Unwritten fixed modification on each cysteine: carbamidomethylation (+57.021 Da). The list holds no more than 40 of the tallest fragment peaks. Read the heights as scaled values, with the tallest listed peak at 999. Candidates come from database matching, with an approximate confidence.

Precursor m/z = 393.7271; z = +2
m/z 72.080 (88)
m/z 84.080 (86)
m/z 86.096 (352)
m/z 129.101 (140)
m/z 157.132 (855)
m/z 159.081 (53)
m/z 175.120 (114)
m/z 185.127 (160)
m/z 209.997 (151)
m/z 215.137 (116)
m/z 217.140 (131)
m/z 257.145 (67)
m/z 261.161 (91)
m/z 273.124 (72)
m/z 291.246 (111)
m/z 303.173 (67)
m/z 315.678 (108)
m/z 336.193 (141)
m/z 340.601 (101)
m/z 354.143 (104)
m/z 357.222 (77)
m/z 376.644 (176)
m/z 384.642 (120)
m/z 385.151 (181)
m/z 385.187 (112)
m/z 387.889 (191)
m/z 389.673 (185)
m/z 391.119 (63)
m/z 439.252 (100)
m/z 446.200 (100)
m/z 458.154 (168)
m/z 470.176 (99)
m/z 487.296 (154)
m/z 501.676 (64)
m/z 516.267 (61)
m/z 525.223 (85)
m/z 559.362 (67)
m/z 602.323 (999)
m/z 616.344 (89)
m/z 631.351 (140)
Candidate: AIDALQR
Assignment confidence: 95%
Modified residues: none
Calculated monoisotopic mass: 785.4396 Da
Mass error: +0.1 ppm
Share of listed intensity explained: 43%
Bond coverage: 4 of 6
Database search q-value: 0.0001
Measured neutral mass: 785.440 Da
Residues the ladder does not order: A1-I2, A4-L5
Assigned peaks:
  602.32 y5
  157.13 a2
  86.10 immonium L/I
  185.13 b2
  487.30 y4
  175.12 y1
  303.17 y2

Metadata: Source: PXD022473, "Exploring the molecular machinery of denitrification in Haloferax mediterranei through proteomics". Taxon: Haloferax mediterranei ATCC 33500. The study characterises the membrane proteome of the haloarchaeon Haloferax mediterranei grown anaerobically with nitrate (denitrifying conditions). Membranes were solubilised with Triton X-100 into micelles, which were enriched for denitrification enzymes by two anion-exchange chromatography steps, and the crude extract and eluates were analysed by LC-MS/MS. Sample conditions: strain: R-4 (ATCC 33500); material: membrane fraction (detergent micelles); genotype: wild type; treatment: anaerobic with 50 mM nitrate (denitrifying); time: 6 days anaerobic incubation; medium: 20% salt water with 0.5% yeast extract; extract: Triton X-100 solubilised membrane proteins; method: reversed-phase peptide LC, positive ESI QTOF, Auto MS/MS. Proteins were proteolysed with trypsin. How were the ions fragmented? By CID.